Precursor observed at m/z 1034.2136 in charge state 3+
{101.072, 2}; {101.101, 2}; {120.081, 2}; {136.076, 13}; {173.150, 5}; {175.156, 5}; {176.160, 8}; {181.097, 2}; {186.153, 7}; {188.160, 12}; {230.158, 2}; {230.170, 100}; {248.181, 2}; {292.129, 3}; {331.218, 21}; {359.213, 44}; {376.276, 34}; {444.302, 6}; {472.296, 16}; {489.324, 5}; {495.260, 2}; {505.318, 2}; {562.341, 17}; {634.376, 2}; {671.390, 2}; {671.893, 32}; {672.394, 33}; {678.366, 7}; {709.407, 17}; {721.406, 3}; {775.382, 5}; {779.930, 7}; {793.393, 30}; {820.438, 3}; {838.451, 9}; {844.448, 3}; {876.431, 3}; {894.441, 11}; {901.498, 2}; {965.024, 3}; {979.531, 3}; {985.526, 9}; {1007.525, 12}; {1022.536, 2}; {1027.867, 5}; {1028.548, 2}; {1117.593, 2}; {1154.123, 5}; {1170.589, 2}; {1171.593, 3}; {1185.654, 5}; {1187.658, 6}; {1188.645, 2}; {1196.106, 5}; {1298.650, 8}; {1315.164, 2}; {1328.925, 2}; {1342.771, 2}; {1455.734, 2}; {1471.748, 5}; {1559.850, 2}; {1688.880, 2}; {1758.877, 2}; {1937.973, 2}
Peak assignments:
ion	m/z
imm(Q)	101.07
imm(F)	120.08
imm(Y)	136.08
cleaved tag	230.17
int(YQ)	292.13
a1	331.22
b1	359.21
y1	376.28
a2	444.30
b2	472.30
y2	505.32
y3	562.34
int(K[TMT6plex]FE)	634.38
y7^2	671.89
y7^2+i	672.39
y4	709.41
int(TDK[TMT6plex]F)	721.41
y9^2	779.93
y5-H2O	820.44
y5	838.45
y10^2	844.45
y12^2	965.02
y6	985.53
b17^2	1298.65
y17^2	1315.16
y7	1342.77
Best match: [TMT6plex]-ELWDTLYQLETDK[TMT6plex]FEFGEK[TMT6plex], carrying a sodium ion in place of a proton (+21.982 Da) at an undetermined site (prob. 0.90)
From protein: Troponin T, fast skeletal muscle (Tnnt3, Q9QZ47)
Location: 216-234

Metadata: Sampled organism(s): Mus musculus. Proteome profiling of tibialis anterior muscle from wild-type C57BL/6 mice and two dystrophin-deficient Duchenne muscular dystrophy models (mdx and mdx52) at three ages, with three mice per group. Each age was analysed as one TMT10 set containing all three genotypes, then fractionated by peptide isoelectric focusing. Sample details: strain: C57BL/6 background; material: tibialis anterior muscle; health: mixed: healthy and Duchenne muscular dystrophy models; time: 16 weeks of age; multiplexed genotypes: wild type, mdx, mdx52 (3 mice each); fraction: IEF fraction 25. Peptides were generated by digestion with trypsin. Note that the data were acquired on Q Exactive with HCD fragmentation.